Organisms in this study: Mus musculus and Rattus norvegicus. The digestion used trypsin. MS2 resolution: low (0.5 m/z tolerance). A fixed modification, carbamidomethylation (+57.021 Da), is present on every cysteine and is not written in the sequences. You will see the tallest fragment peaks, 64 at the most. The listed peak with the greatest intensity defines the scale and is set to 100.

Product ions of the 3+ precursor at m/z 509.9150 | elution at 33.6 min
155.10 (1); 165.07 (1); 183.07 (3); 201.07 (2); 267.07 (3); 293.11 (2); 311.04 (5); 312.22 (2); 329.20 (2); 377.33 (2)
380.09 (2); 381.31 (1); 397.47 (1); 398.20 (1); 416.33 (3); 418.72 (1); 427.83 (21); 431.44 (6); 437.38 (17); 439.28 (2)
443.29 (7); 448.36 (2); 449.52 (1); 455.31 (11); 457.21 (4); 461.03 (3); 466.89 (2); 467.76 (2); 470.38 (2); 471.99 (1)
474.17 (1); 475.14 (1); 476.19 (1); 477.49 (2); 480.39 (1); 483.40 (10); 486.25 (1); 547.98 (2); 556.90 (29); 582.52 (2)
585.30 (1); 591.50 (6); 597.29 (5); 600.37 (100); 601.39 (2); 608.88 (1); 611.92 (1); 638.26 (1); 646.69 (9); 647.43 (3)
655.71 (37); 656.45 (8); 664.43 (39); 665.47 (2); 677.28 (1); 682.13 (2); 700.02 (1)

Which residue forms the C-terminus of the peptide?
Arginine (R).

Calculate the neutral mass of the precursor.
The expression (m/z − 1.00728) × 3 evaluates to 1526.723 Da.

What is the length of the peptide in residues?
12 residues long.

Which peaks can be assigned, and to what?
597.29,y4
427.83,y6²⁺ +TR
556.90,y8²⁺ +EE
600.37,y9²⁺ +S
664.43,y10²⁺ +Q
201.07,b2 +[Formyl]-TA
416.33,b4 +QS
483.40,y7-H2O²⁺
437.38,y10-H2O³⁺
183.07,b2-H2O
311.04,b3-H2O
457.21,b8-H2O²⁺

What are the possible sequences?
1. [Formyl]-TAQSEETRVWHR (prob. 0.85)
2. T[Formyl]AQSEETRVWHR (prob. 0.05)

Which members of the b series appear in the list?
b2 and b4.

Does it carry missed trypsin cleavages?
The chain stayed uncut after R8, which makes 1.

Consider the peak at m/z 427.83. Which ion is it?
m/z 427.83 is due to y6²⁺, that is, the last 6 residues (TRVWHR), charge 2+.